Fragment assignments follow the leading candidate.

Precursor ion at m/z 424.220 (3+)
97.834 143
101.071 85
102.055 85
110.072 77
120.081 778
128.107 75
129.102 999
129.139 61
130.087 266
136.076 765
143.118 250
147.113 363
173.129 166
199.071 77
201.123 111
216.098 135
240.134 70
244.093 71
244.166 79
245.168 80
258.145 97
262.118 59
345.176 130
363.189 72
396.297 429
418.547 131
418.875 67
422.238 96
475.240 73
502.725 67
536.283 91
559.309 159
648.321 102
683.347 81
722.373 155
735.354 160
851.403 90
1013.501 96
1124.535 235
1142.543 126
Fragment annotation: 129.102 -> y1-H2O, 120.081 -> immonium F, 147.113 -> y1, 130.087 -> y1-NH3, 1124.535 -> b9, 735.354 -> b6, 418.547 -> precursor-NH3+++, 345.176 -> b3, 1142.543 -> y9, 258.145 -> b2, 422.238 -> y3, 1013.501 -> y8, 536.283 -> y4, 101.071 -> immonium Q, 102.055 -> immonium E, 683.347 -> y5, 240.134 -> b2-H2O
Potential peptides: {"KESDKFNFQK": "99%"}
Explained intensity: 54% | Bonds covered: 7 of 9 | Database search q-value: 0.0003 | Stretches of unproven order: D4-K5, F8-Q9

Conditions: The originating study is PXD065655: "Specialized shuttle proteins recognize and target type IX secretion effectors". Species: Flavobacterium johnsoniae. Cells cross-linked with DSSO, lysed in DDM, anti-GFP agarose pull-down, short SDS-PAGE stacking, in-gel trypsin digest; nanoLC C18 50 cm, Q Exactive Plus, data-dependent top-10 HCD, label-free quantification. The protease here was trypsin. Which instrument? Q Exactive Plus. These are deconvoluted peaks, so an ion of higher charge, the precursor included, can appear at its 1+ m/z.